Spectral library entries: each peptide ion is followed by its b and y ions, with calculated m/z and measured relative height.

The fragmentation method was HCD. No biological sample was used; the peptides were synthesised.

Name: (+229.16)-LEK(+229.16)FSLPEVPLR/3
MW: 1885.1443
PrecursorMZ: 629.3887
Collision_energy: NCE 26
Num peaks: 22
175.119 180 y1
343.254 40 b1
355.713 50 y6++
385.256 40 y3
415.281 60 b3++
472.297 40 b2
484.324 569 y4
488.815 100 b4++
532.331 180 b5++
588.873 589 b6++
637.400 10 b7++
701.921 999 b8++
707.935 80 y10++
710.420 250 y6
751.455 300 b9++
772.456 70 y11++
799.982 20 b10++
823.504 30 y7
856.524 190 b11++
910.536 30 y8
1057.604 20 y9
1176.739 20 b6

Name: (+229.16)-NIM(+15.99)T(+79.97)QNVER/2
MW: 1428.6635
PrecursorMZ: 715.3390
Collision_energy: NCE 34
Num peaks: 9
175.119 969 y1
304.162 220 y2
344.213 569 b1
403.230 180 y3
457.297 470 b2
517.273 210 y4
604.333 180 b3
645.331 999 y5
1027.448 50 b6

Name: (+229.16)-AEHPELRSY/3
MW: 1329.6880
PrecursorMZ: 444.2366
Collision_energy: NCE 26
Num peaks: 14
182.081 20 y1
269.113 20 y2
284.158 170 b3++
301.207 50 b1
382.701 999 y6++
397.206 40 b5++
425.214 30 y3
430.250 669 b2
451.230 20 y7++
453.748 10 b6++
538.298 300 y4
567.309 749 b3
667.341 310 y5
764.394 380 y6

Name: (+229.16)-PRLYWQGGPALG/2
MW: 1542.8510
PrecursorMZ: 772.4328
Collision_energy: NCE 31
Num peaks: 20
189.123 70 y2
260.160 10 y3
357.213 130 y4
414.235 30 y5
471.256 10 y6
483.324 20 b2
537.308 70 b6++
565.819 80 b7++
594.330 390 b8++
596.408 30 b3
599.315 10 y7
642.856 200 b9++
678.375 999 b10++
734.917 350 b11++
759.471 60 b4
945.551 50 b5
1073.609 100 b6
1130.631 60 b7
1187.652 190 b8
1355.742 50 b10